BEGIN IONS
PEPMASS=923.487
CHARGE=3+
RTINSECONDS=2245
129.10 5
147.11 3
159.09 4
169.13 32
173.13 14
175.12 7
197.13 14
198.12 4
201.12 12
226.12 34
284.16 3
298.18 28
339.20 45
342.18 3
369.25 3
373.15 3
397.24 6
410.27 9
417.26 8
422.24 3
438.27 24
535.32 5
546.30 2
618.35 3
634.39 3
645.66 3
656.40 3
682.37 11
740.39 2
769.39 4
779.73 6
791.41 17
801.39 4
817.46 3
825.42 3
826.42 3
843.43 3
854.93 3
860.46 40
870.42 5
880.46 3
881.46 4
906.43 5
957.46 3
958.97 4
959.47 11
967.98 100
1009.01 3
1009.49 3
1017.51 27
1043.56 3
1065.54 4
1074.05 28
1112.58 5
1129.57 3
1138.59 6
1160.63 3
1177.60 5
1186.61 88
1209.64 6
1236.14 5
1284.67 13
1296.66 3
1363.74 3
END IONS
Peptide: SLPVPQLVPETEDEKKRFEEGKGR
Conf.: 90%
Competing matches: n/a
Chemical formula: C121H198N34O40
Intensity explained: 76%
Bond coverage: 11 of 23
Explained peaks: 967.98 is y(16)++ | 1186.61 is y(20)++ | 339.20 is int(PQL) | 226.12 is int(PQ) | 169.13 is int(PV-CO) | 1074.05 is y(18)++ | 298.18 is b(3) | 1017.51 is y(17)++ | 438.27 is int(VPQL) | 197.13 is int(PV) | 173.13 is a(2) | 1284.67 is y(22)++ | 201.12 is b(2) | 959.47 is y(16)-NH3++ | 682.37 is y(11)++ | 417.26 is y(4) | 175.12 is y(1) | 397.24 is b(4) | 1177.60 is y(20)-H2O++ | 1236.14 is y(21)++ | 535.32 is int(PVPQL) | 198.12 is int(PQ-CO) | 958.97 is y(16)-H2O++ | 1065.54 is y(18)-NH3++ | 1129.57 is y(19)-NH3++ | 369.25 is a(4) | 854.93 is y(14)++ | 1009.01 is y(17)-NH3++ | 1363.74 is y(11) | 422.24 is int(PVPQ) | 634.39 is int(PVPQLV) | 546.30 is y(5)

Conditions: This one is from Homo sapiens. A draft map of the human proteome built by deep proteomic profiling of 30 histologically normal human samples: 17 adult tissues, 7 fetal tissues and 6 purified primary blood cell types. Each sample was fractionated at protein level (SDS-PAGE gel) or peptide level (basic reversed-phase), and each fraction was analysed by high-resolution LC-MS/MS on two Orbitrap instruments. Experimental condition: clinical group: histologically normal; time: fetal; material: testis; extract: basic reversed-phase peptide fractionation; method: basic reversed-phase fractionation, LTQ Orbitrap Elite; fraction: 08. The protein sample was treated with trypsin for digestion. Fragmentation by HCD.